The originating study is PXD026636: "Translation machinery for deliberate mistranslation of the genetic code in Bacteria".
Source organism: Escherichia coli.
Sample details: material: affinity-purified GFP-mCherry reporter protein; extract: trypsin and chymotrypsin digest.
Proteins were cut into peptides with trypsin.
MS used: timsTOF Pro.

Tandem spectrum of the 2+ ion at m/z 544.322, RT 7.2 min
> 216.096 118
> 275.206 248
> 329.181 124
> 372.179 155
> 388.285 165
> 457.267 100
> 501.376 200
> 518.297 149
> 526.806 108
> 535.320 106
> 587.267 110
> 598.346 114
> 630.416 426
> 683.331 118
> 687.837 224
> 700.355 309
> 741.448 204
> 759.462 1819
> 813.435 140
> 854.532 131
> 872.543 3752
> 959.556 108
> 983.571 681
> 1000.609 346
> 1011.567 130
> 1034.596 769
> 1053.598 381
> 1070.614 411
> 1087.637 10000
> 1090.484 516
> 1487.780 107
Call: SQLEEIIKK 99%
Molecular formula: C48H86N12O16
Monoisotopic mass: 1086.6285 Da
Share of listed intensity explained: 86%
Bonds covered: 7 of 8
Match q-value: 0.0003
Protein match: Universal stress protein F (uspF, P0A4P7)
Location: 70-78
Residues the ladder does not order: none
Fragment ions:
> 216.096 118 (b(2))
> 275.206 248 (y(2))
> 329.181 124 (b(3))
> 372.179 155 (int LEE)
> 388.285 165 (y(3))
> 457.267 100 (n/a)
> 501.376 200 (y(4))
> 518.297 149 (n/a)
> 526.806 108 (n/a)
> 535.320 106 (precursor-H2O^2)
> 587.267 110 (b(5))
> 598.346 114 (n/a)
> 630.416 426 (y(5))
> 683.331 118 (b(6)-NH3)
> 687.837 224 (n/a)
> 700.355 309 (b(6))
> 741.448 204 (y(6)-H2O)
> 759.462 1819 (y(6))
> 813.435 140 (b(7))
> 854.532 131 (y(7)-H2O)
> 872.543 3752 (y(7))
> 959.556 108 (n/a)
> 983.571 681 (y(8)-NH3)
> 1000.609 346 (y(8))
> 1011.567 130 (n/a)
> 1034.596 769 (n/a)
> 1053.598 381 (n/a)
> 1070.614 411 (n/a)
> 1087.637 10000 (precursor)
> 1090.484 516 (n/a)
> 1487.780 107 (n/a)